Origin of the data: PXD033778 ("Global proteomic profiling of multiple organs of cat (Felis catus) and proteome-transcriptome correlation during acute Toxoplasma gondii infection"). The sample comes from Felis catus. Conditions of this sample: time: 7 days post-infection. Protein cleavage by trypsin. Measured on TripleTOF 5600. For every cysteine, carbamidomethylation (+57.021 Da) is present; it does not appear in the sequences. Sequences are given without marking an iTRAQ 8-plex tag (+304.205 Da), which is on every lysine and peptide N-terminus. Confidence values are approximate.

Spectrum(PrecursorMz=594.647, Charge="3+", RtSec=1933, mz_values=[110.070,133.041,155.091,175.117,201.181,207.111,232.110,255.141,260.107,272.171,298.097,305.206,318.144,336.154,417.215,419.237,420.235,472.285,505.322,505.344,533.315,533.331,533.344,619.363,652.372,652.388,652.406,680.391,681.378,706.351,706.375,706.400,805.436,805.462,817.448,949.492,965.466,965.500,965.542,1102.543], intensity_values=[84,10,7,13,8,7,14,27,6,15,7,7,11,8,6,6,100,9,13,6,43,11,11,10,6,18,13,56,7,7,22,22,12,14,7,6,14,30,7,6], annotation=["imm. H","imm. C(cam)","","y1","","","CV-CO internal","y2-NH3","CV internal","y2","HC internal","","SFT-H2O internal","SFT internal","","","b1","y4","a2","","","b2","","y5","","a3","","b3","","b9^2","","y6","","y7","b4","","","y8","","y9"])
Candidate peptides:
#1 DLFHCVSFTVPR, 99%
PTMs: only the fixed ones; Chemical formula: C74[13C]7H124N21[15N]O21S; Theoretical neutral mass: 1780.9237 Da; Bonds covered: 11 of 11; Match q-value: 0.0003; From protein: Alpha-2-macroglobulin (A2M, A0ABI7YCN6); Position in protein: 71-82